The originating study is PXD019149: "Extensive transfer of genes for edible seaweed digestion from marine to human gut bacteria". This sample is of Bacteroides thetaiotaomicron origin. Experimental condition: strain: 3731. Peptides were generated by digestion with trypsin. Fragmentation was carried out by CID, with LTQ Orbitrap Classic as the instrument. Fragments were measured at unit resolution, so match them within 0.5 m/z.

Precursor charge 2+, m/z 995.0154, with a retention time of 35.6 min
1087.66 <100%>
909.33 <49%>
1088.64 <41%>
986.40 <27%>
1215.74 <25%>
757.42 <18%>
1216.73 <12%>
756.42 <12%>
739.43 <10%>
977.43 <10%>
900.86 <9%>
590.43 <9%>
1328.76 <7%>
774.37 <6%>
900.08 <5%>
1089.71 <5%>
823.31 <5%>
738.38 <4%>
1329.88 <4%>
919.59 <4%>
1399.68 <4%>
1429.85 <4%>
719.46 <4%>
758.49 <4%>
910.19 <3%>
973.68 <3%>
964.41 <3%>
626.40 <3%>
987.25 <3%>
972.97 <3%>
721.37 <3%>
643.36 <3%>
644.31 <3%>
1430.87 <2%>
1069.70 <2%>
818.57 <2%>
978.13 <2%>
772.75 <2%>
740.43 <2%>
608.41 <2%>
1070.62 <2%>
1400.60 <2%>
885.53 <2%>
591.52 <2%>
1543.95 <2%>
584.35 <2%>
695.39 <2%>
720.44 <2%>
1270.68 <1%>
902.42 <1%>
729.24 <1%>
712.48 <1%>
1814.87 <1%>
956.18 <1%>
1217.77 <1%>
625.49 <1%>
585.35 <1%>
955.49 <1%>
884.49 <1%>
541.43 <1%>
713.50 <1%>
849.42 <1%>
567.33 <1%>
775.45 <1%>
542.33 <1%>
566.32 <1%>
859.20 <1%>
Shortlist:
#1 GDTATNTLKPATVESGATVR | 0.99
Modified residues: none
Elemental formula: C82H141N25O32
Calculated mass: 1988.0174 Da
Matched intensity: 79%
Species: Bacteroides thetaiotaomicron
Observed mass: 1988.016 Da
Interpreted peaks:
590.43,y6
591.52,y6 isotope
643.36,b7-H2O
719.46,y7
720.44,y7 isotope
756.42,b8-H2O
757.42,b8-NH3
758.49,b8-NH3 isotope
774.37,b8
775.45,b8 isotope
818.57,y8
823.31,y16++
885.53,b9-NH3
900.08,y18-H2O++
909.33,y18++
919.59,y9
973.68,y10-NH3
986.40,parent-H2O++
1069.70,y11-H2O
1087.66,y11
1088.64,y11 isotope
1215.74,y12
1216.73,y12 isotope
1270.68,b13
1328.76,y13
1329.88,y13 isotope
1399.68,b14
1400.60,b14 isotope
1429.85,y14
1430.87,y14 isotope